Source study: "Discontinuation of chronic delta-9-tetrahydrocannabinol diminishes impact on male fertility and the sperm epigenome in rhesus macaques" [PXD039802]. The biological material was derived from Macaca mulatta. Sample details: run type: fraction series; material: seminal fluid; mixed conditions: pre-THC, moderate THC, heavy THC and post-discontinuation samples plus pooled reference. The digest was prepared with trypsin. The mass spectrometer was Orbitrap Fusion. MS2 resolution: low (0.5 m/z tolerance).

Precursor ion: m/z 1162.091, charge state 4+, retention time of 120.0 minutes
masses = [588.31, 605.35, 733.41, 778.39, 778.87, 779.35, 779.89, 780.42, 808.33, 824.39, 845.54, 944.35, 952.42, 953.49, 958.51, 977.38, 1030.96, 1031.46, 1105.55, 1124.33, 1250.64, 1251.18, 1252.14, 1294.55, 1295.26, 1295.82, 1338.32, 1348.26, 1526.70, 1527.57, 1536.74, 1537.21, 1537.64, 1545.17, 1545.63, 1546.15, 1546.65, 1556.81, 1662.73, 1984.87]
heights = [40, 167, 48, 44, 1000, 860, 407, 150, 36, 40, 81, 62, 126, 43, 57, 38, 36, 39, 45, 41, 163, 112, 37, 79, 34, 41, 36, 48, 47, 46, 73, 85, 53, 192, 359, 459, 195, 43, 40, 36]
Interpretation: (tmtpro)-SPVSGILFNDEMDDFSSPSITNQFGVPPSPANFIQPGK(tmtpro) (prob. 0.90)
Modifications: a TMTpro tag on the N-terminus and a TMTpro tag on K38 | Elemental formula: C197[13C]14H320N46[15N]4O65S | Explained intensity: 36% | Precursor neutral mass: 4644.335 Da | Order taken from the database: S1-I6, N9-M12, D13-S17, P18-V26, P27-I34, P36-K38
Assigned peaks:
- y12^2, 778.87
- b26^2, 1545.63
- y3, 605.35
- y21^2, 1250.64
- b6, 845.54
- b7, 958.51
- y4, 733.41
- y26^2, 1526.70
- b8, 1105.55
- y12, 1556.81